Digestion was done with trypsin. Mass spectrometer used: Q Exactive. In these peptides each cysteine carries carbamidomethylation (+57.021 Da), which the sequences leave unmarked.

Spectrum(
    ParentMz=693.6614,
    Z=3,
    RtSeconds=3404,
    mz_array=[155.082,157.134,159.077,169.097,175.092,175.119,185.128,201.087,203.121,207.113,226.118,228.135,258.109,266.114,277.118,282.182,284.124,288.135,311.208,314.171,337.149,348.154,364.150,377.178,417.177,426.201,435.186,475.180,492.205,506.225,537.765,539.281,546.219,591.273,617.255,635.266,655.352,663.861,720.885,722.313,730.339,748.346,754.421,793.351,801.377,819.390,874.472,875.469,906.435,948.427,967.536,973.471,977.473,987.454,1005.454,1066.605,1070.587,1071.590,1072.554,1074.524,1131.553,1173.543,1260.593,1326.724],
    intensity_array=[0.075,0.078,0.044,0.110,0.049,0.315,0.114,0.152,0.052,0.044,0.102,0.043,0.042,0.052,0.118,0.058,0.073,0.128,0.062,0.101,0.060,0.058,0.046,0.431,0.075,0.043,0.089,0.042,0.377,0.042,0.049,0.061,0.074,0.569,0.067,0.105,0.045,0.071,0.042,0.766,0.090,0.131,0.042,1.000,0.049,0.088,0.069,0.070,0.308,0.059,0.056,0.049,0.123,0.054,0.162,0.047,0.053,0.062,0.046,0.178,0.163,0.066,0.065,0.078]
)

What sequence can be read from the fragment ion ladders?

Precursor at m/z 693.6614 and 3+, hence neutral mass 2077.962 Da.

We read the y series from the C-terminus, starting from water plus a proton (19.018):
y1 175.119: +156.101 = R
y3 377.178: +202.059 = perhaps A + M, or D + S (order unknown)
y4 492.205: +115.027 = D
y5 591.273: +99.068 = V
y6 722.313: +131.040 = M
y7 793.351: +71.038 = A
y8 906.435: +113.084 = L/I
y9 977.473: +71.038 = A
y10 1074.524: +97.051 = P
y11 1131.553: +57.029 = G
y12 1260.593: +129.040 = E
Gap from the last y ion to MH+: 818.38 = a gap (residues unknown)

The b ions, taken from the N-terminus, build up from a proton (1.007):
b2 159.077: +158.070 = perhaps A + S, or G + T (order unknown)
b4 435.186: +276.109 = perhaps E + F (order unknown)
b5 506.225: +71.039 = A
b6 635.266: +129.041 = E
b7 748.346: +113.080 = L/I
b8 819.390: +71.044 = A
b9 948.427: +129.037 = E
b10 1005.454: +57.027 = G
b12 1173.543: +168.089 = perhaps A + P (order unknown)

Together the steps give {158.070}{276.109}AELAEGPALAMVD{202.059}R, with each open stretch written as its mass. Each L may be isoleucine.

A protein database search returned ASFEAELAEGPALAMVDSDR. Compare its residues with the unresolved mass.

AS weighs 158.069, for the gap of 158.070.
FE weighs 276.111, for the gap of 276.109.
SD weighs 202.059, for the gap of 202.059.
Whole peptide: calculated 2077.963 Da, measured 2077.962.

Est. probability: 99%
Assigned peaks: 155.082 int. GP | 157.134 int. LA-28 | 159.077 b2 | 169.097 int. PA | 175.119 y1 | 185.128 int. LA | 201.087 int. EA | 226.118 int. GPA | 258.109 int. AEG | 266.114 int. EGP-18 | 277.118 int. FE | 282.182 int. PAL | 284.124 int. EGP | 288.135 b3-18 | 314.171 int. AEL | 348.154 int. FEA | 364.150 int. SFE | 377.178 y3 | 417.177 b4-18 | 435.186 b4 | 475.180 y4-17 | 492.205 y4 | 506.225 b5 | 537.765 y10^2+ | 591.273 y5 | 617.255 b6-18 | 635.266 b6 | 722.313 y6 | 730.339 b7-18 | 748.346 b7 | 793.351 y7 | 801.377 b8-18 | 819.390 b8 | 906.435 y8 | 948.427 b9 | 977.473 y9 | 1005.454 b10 | 1074.524 y10 | 1131.553 y11 | 1173.543 b12 | 1260.593 y12